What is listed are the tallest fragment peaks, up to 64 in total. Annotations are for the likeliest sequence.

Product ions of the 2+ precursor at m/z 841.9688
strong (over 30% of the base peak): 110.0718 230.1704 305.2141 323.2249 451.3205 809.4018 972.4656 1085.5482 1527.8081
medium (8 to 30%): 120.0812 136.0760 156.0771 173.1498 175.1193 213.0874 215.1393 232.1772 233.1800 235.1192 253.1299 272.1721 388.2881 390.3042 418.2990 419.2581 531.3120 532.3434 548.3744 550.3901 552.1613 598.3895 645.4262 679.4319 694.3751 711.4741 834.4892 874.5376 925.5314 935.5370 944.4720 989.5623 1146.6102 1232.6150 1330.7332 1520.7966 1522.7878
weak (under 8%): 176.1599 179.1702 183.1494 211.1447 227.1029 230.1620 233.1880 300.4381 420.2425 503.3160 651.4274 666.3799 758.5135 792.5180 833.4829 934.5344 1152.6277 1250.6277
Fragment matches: 451.32 = y1 +K(tmtpro) | 598.39 = y2 +F | 711.47 = y3 +L | 874.54 = y4 +Y | 989.56 = y5 +D | 1152.63 = y6 +Y | 531.31 = b2 +(tmtpro)-PE | 694.38 = b3 +Y | 809.40 = b4 +D | 972.47 = b5 +Y | 1085.55 = b6 +L | 1232.62 = b7 +F | 503.32 = a2 | 666.38 = a3 | 944.47 = a5 | 120.08 = immonium F | 136.08 = immonium Y | 305.21 = whole tag
Proposed peptides:
1) (tmtpro)-PEYDYLFK(tmtpro) | almost certain, 99%
Molecular formula: C69[13C]14H121N11[15N]4O21
Theoretical neutral mass: 1681.9213 Da
Precursor mass error: +1.1 ppm
Bond coverage: 6 of 7
Measured neutral mass: 1681.923 Da

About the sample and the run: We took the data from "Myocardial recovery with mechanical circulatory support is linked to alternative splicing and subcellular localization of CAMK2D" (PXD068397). The sample was prepared from Homo sapiens. Enzyme: trypsin. Instrument of acquisition: Q Exactive HF-X. Note that fragments of known charge are reported as if singly charged.